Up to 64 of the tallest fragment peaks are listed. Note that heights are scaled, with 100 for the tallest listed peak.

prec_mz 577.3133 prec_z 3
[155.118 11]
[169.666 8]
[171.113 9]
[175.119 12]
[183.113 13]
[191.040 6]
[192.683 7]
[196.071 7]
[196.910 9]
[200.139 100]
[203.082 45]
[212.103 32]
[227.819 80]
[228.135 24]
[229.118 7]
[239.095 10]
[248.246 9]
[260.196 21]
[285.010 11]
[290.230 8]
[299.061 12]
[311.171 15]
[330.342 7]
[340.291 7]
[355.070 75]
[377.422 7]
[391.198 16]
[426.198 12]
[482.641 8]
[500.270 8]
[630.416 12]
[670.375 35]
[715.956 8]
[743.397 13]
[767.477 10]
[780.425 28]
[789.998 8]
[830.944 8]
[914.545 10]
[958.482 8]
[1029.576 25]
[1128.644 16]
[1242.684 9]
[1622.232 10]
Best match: NLYPNVDFHSGLILK (99%)
Mods: none
Error: -1.1 ppm
Matched intensity: 40%
Cleavages seen: 9 of 14
Residues whose order the peaks leave open: N1-L2, S10-I13, L14-K15
Assignments: 200.139 a2+ | 670.375 y12++ | 1029.576 y9+ | 228.135 b2+ | 260.196 y2+ | 391.198 b3+ | 1128.644 y10+ | 311.171 int. PNV | 743.397 y13-NH3++ | 426.198 int. PNVD | 630.416 y6+ | 914.545 y8+ | 767.477 y7+ | 1242.684 y11+

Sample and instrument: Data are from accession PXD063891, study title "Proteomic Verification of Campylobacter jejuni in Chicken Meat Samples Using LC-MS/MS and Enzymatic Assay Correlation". Organism: Campylobacter jejuni. Colonies lysed in urea or SDS loading buffer with heat, short SDS-PAGE stacking into one band, in-gel trypsin digestion, desalting; nanoLC C18 20-min gradient, Orbitrap Exploris 240 positive mode DDA. Sample details: material: bacterial colonies isolated from retail chicken meat; medium: selective agar, microaerobic, 37 °C; extract: whole-cell lysate, in-gel trypsin digest. The protease here was trypsin. Instrument for these spectra: Orbitrap Exploris 240.